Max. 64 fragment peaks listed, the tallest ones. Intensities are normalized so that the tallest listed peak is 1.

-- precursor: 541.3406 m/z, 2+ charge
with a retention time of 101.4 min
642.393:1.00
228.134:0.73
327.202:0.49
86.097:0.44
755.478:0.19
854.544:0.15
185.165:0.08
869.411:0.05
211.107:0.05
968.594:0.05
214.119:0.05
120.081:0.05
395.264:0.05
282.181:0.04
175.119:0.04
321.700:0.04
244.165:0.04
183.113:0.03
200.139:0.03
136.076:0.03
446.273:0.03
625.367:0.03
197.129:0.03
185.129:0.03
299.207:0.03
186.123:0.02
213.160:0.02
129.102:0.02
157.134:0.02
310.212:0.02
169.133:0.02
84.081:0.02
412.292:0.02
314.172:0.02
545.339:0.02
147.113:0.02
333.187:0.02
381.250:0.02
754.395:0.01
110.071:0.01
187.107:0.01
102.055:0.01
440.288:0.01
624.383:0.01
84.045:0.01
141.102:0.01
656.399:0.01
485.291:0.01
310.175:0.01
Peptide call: INVIPVLASR, 65% or LNVIPVLASR, 30%
Neutral mass: 1080.667 Da
Annotated peaks, taking the likeliest candidate: 86.097 -> immonium L/I, 157.134 -> int(LA-CO), 169.133 -> int(PV-CO), 175.119 -> y1, 185.129 -> int(LA), 185.165 -> int(VI-CO), 186.123 -> int(NV-CO), 197.129 -> int(PV), 200.139 -> a2, 211.107 -> b2-NH3, 213.160 -> int(VI), 214.119 -> int(NV), 228.134 -> b2, 299.207 -> a3, 310.175 -> b3-NH3, 310.212 -> int(VIP), 321.700 -> y6 2+, 327.202 -> b3, 333.187 -> y3, 381.250 -> int(PVLA), 412.292 -> a4, 440.288 -> b4, 446.273 -> y4, 545.339 -> y5, 624.383 -> y6-H2O, 625.367 -> y6-NH3, 642.393 -> y6, 755.478 -> y7, 854.544 -> y8, 968.594 -> y9

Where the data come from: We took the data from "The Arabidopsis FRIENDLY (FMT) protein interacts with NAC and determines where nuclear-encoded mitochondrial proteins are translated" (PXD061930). Sampled organism(s): Arabidopsis thaliana. enzyme=trypsin. Spectra were acquired on Q Exactive Plus.